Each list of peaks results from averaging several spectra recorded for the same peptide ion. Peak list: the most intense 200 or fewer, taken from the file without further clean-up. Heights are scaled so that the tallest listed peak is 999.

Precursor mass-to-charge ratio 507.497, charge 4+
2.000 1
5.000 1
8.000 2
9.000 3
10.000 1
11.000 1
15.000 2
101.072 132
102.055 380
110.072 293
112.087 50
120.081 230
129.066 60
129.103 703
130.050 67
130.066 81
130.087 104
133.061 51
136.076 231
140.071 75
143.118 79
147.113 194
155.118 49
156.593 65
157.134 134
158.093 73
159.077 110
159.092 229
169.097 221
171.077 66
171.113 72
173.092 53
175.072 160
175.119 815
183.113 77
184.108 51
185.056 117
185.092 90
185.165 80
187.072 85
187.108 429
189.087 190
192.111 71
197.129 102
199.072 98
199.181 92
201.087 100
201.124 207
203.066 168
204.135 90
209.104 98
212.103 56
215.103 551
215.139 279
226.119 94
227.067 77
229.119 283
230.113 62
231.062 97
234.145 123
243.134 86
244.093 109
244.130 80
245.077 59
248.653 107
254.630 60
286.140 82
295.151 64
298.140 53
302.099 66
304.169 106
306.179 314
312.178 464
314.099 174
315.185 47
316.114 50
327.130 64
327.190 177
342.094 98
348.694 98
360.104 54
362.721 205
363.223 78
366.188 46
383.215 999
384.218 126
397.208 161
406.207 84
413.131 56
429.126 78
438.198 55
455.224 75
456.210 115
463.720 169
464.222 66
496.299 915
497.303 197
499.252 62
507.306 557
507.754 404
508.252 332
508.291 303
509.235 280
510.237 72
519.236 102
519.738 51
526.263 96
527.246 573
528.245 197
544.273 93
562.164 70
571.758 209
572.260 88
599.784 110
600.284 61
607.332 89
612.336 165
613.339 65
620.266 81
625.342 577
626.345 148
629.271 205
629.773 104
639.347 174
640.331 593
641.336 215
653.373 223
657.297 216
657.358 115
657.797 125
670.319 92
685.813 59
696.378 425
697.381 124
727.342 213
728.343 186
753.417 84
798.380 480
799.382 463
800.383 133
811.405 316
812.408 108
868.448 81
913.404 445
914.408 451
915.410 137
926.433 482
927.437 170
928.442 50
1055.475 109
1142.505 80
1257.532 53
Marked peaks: a1 = 101.072, E immonium = 102.055, H immonium = 110.072, R-NH3 immonium = 112.087, y2 2+ = 156.593, y1-NH3 = 158.093, internal DA-CO = 159.077, internal AE-CO = 173.092, internal DS-CO = 175.072, y1 = 175.119, internal DS-H2O = 185.056, internal DA = 187.072, y3 2+ = 192.111, internal AE = 201.087, internal LD-CO = 201.124, internal DS = 203.066, internal AH = 209.104, b2-H2O = 212.103, internal EL-CO = 215.139, internal ED-H2O = 227.067, internal LD = 229.119, b2 = 230.113, internal DD = 231.062, internal EL = 243.134, internal DK = 244.130, internal ED = 245.077, y4 2+ = 248.653, y2-NH3 = 295.151, internal DDA = 302.099, y5-H2O 2+ = 304.169, y2 = 312.178, internal DAE = 316.114, b3-H2O = 327.130, internal EDD-H2O = 342.094, y6 2+ = 348.694, internal EDD = 360.104, y3-NH3 = 366.188, y3 = 383.215, y3 13C = 384.218, y7 2+ = 406.207, b4-H2O = 455.224, b4-NH3 = 456.210, y8 2+ = 463.720, y8 2+ 13C = 464.222, y4 = 496.299, y4 13C = 497.303, y9-H2O 2+ = 519.236, y9-H2O 2+ 13C = 519.738, b5-H2O = 526.263, b5-NH3 = 527.246, b5-NH3 13C = 528.245, b5 = 544.273, y10 2+ = 571.758, y10 2+ 13C = 572.260, b11-H2O 2+ = 599.784, b11-H2O 2+ 13C = 600.284, y5-H2O = 607.332, y11-H2O 2+ = 620.266, y5 = 625.342, y5 13C = 626.345, y11 2+ = 629.271, y11 2+ 13C = 629.773, b6-H2O = 639.347, b6-NH3 = 640.331, b6-NH3 13C = 641.336, b12-H2O 2+ = 657.297, b6 = 657.358, b12-H2O 2+ 13C = 657.797, y12 2+ = 685.813, y6 = 696.378, y6 13C = 697.381, b7-NH3 = 753.417, y7 = 811.405, y7 13C = 812.408, b8-NH3 = 868.448, y8 = 926.433, y8 13C = 927.437, y8 13C2 = 928.442, y9 = 1055.475, y10 = 1142.505, y11 = 1257.532
First choice: QTDKAILDSEDDAELAHR (prob. 99%)
Modified residues: none
Formula: C83H135N25O34
Theoretical neutral mass: 2025.9603 Da
Explained intensity: 56%
Order not shown by the fragments: Q1-T2, D3-A5

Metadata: Organism of origin: Escherichia coli. The experiment used HCD for fragmentation.